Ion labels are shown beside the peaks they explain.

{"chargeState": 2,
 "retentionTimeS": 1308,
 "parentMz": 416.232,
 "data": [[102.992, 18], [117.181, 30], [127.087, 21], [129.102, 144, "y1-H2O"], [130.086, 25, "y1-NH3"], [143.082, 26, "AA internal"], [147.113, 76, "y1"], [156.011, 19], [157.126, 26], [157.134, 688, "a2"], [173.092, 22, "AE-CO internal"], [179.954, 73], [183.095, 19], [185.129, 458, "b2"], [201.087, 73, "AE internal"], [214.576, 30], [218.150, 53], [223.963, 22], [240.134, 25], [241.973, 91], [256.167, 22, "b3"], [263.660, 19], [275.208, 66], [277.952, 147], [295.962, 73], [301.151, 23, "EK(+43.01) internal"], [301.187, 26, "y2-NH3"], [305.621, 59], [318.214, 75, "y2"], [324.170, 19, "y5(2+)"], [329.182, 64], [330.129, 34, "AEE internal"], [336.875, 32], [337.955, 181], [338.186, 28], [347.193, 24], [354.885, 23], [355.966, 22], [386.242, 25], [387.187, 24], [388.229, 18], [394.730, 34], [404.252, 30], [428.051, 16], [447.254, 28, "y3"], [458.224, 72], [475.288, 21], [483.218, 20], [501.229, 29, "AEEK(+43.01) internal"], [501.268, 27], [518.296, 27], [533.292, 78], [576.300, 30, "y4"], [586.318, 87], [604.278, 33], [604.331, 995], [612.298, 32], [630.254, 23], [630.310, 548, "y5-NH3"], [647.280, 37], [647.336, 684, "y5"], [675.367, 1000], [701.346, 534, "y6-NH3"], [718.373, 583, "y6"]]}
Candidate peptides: {"IAAEEK(+43.01)K": "strong"}
Mods: carbamylation on K6
Formula: C35H62N10O13
Calculated monoisotopic mass: 830.4498 Da
Cleavages seen: 6 of 6
Protein's organism: Mus musculus
Order not fixed by the main ion series: none

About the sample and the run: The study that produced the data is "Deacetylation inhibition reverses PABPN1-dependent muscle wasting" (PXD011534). Sample species: Mus musculus. Proteins were subjected to digestion with trypsin. The measurements were made on Q Exactive.